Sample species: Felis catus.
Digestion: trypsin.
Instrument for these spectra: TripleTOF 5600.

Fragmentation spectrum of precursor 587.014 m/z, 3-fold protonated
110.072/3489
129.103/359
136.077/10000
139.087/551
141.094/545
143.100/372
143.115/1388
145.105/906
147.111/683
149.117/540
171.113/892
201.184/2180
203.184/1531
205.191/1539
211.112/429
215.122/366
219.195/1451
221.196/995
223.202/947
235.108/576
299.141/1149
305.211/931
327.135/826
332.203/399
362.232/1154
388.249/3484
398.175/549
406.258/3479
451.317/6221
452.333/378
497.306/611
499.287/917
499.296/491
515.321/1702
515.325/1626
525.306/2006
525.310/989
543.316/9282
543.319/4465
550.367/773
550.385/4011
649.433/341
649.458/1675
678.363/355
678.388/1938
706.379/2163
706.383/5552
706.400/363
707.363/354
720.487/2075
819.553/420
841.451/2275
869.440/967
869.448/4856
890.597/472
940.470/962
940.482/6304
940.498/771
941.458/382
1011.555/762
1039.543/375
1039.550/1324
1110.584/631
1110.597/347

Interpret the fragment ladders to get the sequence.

Neutral mass 1758.020 Da (precursor m/z 587.014, 3+).

y ladder as read from the C-terminus, with water plus a proton (19.018) as the base:
y1 451.317: +432.299 = K(+304.21)
y2 550.385: +99.068 = V
y3 649.458: +99.073 = V
y4 720.487: +71.029 = A
y5 819.553: +99.066 = V
y6 890.597: +71.044 = A
Whole peptide (MH+) minus the last y ion: 868.43 = a stretch that the mass alone does not identify

b series | from N-terminus | start H+ (1.007):
b1 406.258: +405.251 = T with the terminal +304.21
b2 543.319: +137.061 = H
b3 706.383: +163.064 = Y
b4 869.448: +163.065 = Y
b5 940.482: +71.034 = A
b6 1039.550: +99.068 = V
b7 1110.584: +71.034 = A
Between the last b ion and the whole peptide (MH+ - H2O): 630.43 = a stretch that the mass alone does not identify

The matched sequence, (itraq8)-THYYAVAVVK(itraq8), has a theoretical mass of 1758.029 Da.

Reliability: high, 99%
Ions assigned: 110.072 [imm(H)], 136.077 [imm(Y)], 171.113 [int(AV)], 235.108 [int(YA)], 299.141 [int(YY-CO)], 305.211 [intact tag], 327.135 [int(YY)], 406.258 [b(1)], 451.317 [y(1)], 515.325 [a(2)], 525.310 [b(2)-H2O], 543.319 [b(2)], 550.385 [y(2)], 649.458 [y(3)], 678.388 [a(3)], 706.383 [b(3)], 720.487 [y(4)], 819.553 [y(5)], 841.451 [a(4)], 869.448 [b(4)], 890.597 [y(6)], 940.482 [b(5)], 1011.555 [a(6)], 1039.550 [b(6)], 1110.584 [b(7)]